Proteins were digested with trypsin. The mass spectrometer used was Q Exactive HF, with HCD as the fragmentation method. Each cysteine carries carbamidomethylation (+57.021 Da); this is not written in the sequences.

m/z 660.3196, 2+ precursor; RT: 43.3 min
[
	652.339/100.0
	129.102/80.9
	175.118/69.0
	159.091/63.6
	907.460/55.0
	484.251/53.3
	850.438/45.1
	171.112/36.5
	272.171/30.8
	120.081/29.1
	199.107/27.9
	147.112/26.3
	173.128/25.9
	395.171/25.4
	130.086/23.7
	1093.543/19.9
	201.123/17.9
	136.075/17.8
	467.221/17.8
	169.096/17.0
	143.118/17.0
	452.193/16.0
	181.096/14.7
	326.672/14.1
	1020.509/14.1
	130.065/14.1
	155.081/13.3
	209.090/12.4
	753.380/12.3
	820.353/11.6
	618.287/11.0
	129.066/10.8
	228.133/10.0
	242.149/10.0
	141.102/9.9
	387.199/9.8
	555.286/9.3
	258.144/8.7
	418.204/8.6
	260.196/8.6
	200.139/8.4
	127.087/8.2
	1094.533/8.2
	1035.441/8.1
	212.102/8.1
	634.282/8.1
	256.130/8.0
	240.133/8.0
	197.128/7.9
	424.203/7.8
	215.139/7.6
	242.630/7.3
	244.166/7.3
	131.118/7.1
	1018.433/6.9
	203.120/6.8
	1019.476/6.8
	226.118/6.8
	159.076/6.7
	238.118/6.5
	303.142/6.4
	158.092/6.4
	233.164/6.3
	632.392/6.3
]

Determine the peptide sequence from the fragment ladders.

The 2+ precursor at m/z 660.3196 corresponds to a neutral mass of 1318.625 Da.

Reading the y ions from the C-terminus, with water plus a proton (19.018) as the start:
y1 175.118: +156.100 = R
y3 387.199: +212.081 = a gap that could be D + P
y4 484.251: +97.052 = P
y5 555.286: +71.035 = A
y6 652.339: +97.053 = P
y7 753.380: +101.041 = T
y8 850.438: +97.058 = P
y9 907.460: +57.022 = G
y10 1093.543: +186.083 = W
The whole peptide (MH+) lies 226.09 above the last y ion, matching a gap that could be E + P

These steps get as far as <gap 226.09>WGPTPAP<gap 212.081>R, leaving the gaps open.

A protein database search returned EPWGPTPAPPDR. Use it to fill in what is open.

- EP: calculated 226.095, observed 226.09
- PD: calculated 212.080, observed 212.081
Peptide mass: 1318.631 Da (calculated).

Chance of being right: 0.99
Annotated peaks: 127.087 (internal-GP-28); 141.102 (internal-PA-28); 155.081 (internal-GP); 158.092 (y1-17); 159.091 (immonium W); 169.096 (internal-PA); 175.118 (y1); 199.107 (a2); 209.090 (b2-18); 238.118 (internal-GPT-18); 256.130 (internal-GPT); 326.672 (y6^2); 387.199 (y3); 395.171 (b3-18); 452.193 (b4-18); 467.221 (y4-17); 484.251 (y4); 555.286 (y5); 652.339 (y6); 753.380 (y7); 850.438 (y8); 907.460 (y9); 1093.543 (y10)